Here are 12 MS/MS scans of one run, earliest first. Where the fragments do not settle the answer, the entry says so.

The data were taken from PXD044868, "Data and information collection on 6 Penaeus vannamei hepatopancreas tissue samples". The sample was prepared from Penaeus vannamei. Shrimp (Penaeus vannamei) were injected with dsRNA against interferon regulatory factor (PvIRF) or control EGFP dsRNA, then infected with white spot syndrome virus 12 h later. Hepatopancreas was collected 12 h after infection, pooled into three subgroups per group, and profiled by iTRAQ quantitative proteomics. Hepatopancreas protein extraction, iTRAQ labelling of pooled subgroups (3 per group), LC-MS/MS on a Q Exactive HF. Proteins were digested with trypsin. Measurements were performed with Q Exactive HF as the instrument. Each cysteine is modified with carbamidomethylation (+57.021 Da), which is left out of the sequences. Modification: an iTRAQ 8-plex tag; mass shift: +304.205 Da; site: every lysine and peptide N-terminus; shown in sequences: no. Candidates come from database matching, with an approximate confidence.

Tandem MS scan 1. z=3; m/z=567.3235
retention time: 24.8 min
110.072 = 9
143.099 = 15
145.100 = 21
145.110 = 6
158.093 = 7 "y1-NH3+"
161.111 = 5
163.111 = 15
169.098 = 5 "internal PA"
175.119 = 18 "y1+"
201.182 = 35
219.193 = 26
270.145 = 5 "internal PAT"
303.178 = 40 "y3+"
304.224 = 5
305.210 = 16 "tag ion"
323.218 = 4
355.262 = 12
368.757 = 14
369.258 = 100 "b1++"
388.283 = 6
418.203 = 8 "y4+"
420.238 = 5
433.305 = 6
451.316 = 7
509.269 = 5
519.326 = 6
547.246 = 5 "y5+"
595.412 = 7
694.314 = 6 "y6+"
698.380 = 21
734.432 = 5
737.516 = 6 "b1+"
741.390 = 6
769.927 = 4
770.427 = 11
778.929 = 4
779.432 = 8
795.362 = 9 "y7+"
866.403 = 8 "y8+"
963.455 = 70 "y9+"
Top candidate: KPATFEDAGR - 99%

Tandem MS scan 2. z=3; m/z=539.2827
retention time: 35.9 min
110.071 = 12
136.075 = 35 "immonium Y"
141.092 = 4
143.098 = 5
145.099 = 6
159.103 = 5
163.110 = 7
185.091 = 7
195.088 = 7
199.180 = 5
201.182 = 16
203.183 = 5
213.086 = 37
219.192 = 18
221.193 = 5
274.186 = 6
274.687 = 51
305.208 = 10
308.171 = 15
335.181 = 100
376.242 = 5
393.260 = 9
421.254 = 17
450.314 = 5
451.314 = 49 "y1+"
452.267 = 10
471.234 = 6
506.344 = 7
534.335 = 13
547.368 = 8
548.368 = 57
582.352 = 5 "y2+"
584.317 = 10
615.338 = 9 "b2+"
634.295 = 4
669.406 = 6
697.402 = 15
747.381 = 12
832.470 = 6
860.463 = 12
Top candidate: FYASCTMK - 90%

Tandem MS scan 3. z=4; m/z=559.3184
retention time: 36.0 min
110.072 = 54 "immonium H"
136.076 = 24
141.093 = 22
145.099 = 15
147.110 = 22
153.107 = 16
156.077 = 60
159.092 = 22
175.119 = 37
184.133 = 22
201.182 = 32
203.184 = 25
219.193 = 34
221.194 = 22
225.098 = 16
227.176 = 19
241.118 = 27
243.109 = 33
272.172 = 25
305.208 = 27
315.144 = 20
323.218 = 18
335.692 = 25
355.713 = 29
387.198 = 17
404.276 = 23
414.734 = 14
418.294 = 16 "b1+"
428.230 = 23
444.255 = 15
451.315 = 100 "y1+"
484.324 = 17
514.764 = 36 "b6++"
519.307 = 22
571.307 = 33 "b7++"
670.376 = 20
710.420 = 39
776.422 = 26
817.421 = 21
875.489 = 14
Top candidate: IQACHNLITEEAVK - 90%

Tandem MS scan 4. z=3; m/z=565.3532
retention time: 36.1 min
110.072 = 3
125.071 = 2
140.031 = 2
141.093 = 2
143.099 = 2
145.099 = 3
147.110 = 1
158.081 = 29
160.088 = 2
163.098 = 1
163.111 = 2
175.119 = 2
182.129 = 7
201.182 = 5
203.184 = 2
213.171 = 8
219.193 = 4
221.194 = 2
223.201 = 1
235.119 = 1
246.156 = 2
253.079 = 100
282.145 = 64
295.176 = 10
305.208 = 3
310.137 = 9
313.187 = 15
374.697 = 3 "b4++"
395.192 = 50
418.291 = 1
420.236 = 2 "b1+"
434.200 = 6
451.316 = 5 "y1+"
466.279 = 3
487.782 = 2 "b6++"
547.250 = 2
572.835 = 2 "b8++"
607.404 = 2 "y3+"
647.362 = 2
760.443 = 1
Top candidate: DRGDLLLGVK - 90%

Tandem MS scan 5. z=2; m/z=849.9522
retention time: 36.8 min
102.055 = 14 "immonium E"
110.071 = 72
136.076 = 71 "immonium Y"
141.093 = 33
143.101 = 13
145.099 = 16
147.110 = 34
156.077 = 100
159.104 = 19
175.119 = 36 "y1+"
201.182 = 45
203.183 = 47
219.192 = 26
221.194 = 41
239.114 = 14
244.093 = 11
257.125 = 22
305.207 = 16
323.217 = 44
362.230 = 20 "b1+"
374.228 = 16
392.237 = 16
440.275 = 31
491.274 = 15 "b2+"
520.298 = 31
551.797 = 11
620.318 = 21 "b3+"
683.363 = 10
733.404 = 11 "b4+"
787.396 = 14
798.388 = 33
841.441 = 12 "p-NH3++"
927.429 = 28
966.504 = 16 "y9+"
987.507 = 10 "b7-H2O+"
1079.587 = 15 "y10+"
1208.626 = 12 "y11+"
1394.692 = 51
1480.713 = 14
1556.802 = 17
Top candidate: GEELGQSIGYSVR - 90%

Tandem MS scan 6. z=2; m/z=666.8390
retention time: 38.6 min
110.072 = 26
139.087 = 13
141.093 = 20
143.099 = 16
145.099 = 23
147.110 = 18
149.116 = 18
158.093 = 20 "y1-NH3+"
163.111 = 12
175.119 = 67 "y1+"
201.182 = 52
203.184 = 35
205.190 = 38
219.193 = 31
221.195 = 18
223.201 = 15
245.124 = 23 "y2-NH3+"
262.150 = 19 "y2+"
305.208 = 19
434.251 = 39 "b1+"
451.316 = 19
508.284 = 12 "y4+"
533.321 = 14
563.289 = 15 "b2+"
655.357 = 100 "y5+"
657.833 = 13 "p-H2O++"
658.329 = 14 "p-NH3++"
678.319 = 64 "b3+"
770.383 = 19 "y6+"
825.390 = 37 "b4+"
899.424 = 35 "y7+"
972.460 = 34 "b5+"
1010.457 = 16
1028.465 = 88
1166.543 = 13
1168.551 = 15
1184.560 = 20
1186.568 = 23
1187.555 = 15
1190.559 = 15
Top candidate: EEDFFVSR - 99%

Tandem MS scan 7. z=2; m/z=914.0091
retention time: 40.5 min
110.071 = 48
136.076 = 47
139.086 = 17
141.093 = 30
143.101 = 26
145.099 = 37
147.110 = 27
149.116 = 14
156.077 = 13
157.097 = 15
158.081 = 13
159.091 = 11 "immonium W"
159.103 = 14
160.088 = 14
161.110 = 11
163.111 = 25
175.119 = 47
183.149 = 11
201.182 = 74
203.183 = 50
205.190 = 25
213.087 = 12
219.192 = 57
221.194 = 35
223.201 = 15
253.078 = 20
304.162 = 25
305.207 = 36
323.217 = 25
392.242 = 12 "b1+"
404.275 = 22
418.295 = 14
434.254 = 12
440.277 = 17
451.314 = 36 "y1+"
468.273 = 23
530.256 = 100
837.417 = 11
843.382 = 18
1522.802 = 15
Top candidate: SLQEGLEWEK - 55%

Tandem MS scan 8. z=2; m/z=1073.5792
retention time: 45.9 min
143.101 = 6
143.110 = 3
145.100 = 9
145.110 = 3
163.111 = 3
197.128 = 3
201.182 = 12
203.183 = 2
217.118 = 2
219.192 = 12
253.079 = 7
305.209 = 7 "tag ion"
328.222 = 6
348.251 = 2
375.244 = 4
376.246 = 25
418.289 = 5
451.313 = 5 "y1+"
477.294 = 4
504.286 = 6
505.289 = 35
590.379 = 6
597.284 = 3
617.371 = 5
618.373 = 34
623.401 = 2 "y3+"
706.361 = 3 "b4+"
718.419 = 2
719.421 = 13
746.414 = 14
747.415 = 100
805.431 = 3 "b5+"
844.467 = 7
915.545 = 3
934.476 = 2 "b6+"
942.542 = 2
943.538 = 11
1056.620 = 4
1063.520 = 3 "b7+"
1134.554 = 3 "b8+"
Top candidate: TGENVEEAFLETAK - 90%

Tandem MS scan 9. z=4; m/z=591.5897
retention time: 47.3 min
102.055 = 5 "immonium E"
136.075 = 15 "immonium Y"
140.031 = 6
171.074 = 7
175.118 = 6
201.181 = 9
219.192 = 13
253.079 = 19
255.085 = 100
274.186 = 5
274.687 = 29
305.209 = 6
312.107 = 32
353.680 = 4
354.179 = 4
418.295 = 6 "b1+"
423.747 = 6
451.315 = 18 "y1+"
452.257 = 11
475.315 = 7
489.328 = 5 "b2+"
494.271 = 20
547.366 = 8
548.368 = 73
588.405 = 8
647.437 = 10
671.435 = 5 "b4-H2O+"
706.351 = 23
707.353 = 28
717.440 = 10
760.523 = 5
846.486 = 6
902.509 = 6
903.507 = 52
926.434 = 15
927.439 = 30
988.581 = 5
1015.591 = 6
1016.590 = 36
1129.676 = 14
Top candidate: LAISIAPEIYGHEDVK - 60%

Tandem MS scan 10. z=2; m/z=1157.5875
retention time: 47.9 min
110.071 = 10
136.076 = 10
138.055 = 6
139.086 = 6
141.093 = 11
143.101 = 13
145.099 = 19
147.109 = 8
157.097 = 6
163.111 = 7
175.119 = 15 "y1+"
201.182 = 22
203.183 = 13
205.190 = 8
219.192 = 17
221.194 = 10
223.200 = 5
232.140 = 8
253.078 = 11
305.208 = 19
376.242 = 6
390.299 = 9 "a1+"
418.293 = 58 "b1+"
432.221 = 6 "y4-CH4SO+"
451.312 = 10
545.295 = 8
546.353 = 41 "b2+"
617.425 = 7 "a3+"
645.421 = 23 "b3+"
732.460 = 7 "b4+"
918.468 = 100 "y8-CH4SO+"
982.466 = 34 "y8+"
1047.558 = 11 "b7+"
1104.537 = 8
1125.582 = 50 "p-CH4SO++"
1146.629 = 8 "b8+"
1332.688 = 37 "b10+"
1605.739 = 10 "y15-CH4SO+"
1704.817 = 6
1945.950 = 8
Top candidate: LQVSGEEVADPFEISSM[Oxidation]R - 90%

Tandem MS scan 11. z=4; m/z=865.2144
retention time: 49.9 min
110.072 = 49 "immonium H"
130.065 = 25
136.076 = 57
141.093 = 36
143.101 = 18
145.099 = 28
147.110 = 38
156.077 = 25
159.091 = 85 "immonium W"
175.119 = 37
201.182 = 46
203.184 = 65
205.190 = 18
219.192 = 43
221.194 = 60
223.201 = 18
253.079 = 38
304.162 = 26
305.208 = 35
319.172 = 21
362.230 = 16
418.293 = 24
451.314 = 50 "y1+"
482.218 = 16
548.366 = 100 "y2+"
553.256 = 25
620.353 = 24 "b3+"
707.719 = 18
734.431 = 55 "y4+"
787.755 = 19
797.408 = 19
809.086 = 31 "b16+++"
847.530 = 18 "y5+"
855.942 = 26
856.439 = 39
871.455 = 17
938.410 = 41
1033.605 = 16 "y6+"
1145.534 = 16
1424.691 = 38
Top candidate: TVDLGDKGEIIM[Oxidation]DHFEWLGEPK - 90%

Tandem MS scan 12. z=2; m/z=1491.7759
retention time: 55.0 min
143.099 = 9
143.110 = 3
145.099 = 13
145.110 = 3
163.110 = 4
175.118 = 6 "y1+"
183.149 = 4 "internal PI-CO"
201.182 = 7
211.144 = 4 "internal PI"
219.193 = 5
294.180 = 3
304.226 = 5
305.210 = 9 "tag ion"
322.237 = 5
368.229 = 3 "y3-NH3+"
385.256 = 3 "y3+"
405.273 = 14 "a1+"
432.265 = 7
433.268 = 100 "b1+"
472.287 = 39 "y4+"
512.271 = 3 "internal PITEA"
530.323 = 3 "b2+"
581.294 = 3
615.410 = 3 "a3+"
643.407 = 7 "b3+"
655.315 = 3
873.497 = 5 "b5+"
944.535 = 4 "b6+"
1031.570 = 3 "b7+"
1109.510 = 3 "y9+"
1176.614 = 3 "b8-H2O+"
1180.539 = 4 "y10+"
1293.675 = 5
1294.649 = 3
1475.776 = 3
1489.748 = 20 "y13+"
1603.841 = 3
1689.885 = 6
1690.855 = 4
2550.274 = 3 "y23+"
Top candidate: QPITEASYVSIPVIAFCNTDSPLR - 99%